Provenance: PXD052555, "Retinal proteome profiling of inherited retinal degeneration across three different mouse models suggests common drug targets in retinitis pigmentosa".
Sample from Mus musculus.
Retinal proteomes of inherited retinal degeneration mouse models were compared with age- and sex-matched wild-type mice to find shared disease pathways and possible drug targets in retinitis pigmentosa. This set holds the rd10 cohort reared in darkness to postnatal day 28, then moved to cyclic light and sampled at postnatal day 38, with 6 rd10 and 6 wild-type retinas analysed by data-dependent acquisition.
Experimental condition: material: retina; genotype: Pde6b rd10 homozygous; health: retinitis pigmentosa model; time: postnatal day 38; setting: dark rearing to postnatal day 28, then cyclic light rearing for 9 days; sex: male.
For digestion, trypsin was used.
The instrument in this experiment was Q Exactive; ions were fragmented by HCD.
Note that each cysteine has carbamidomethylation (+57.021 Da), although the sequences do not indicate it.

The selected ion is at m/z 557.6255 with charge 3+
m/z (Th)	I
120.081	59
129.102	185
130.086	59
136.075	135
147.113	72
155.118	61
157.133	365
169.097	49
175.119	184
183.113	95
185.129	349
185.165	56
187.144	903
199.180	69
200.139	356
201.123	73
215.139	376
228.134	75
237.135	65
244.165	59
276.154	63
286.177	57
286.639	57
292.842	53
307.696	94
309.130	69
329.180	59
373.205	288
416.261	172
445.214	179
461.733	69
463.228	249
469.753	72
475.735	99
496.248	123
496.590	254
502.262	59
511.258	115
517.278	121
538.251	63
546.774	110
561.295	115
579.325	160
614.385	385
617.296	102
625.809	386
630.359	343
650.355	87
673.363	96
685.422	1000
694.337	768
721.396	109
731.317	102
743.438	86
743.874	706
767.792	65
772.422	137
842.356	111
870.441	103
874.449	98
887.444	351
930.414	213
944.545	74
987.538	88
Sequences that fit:
#1 ALVHERDEAAYGALR, 99%
PTMs: none
Formula: C72H115N23O23
Calculated mass: 1669.8536 Da
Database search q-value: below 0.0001
Neutral mass: 1669.855 Da
Peak assignments:
175.119	y1
416.261	y4
579.325	y5
650.355	y6
721.396	y7
561.295	y10(2+)
625.809	y11(2+)
694.337	y12(2+)
463.228	y12(3+)
743.874	y13(2+)
496.248	y13(3+)
185.129	b2
475.735	b8(2+)
511.258	b9(2+)
546.774	b10(2+)
617.296	y11-NH3(2+)
157.133	a2
136.075	Imm-Y